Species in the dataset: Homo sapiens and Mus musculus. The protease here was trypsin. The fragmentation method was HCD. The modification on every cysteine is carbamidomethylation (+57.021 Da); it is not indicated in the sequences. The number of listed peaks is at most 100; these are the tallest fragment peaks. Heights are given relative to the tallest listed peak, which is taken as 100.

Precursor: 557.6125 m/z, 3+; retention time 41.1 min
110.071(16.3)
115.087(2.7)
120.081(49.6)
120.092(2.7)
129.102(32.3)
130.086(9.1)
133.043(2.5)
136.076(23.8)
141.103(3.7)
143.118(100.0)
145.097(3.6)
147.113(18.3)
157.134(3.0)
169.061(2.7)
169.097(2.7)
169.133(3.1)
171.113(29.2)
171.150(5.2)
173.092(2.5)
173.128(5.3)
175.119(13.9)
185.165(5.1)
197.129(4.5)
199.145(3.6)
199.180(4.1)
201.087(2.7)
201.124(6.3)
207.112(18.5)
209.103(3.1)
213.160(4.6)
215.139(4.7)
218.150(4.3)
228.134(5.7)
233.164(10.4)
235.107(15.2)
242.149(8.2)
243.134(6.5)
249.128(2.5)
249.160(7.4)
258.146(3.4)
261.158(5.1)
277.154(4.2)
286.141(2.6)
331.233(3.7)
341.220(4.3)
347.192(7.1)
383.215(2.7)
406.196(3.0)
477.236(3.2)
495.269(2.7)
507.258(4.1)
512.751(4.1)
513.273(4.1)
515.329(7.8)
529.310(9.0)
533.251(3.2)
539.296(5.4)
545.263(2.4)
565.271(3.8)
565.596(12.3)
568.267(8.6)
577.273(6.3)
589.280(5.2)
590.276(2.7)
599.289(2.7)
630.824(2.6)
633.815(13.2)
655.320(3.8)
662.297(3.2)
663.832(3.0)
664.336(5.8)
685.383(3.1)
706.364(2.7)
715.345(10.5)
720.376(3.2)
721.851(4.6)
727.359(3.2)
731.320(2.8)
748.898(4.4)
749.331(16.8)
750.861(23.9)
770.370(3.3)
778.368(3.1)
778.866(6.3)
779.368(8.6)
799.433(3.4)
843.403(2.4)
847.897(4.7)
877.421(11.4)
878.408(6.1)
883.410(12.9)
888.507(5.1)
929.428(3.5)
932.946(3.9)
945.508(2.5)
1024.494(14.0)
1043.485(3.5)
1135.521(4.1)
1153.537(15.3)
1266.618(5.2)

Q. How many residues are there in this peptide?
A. Number of residues: 15.

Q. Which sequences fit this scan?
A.
#1 GIAYIEFKSEADAEK, 0.99

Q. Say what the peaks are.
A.
ion	m/z
imm(F)	120.08
y1-H2O	129.10
y1-NH3	130.09
imm(Y)	136.08
a2	143.12
y1	147.11
b2	171.11
EA-CO internal	173.09
EA internal	201.09
AY-CO internal	207.11
IE-CO internal	215.14
AY internal	235.11
b3	242.15
IE internal	243.13
YI-CO internal	249.16
y2-H2O	258.15
YI internal	277.15
y3	347.19
YIE internal	406.20
y12^3+	477.24
y9^2+	512.75
y5	533.25
y10-H2O^2+	568.27
y10^2+	577.27
y11^2+	633.82
y6	662.30
y12^2+	715.35
y7-H2O	731.32
y7	749.33
y13^2+	750.86
y8	877.42
y9	1024.49
y10-H2O	1135.52
y10	1153.54
y11	1266.62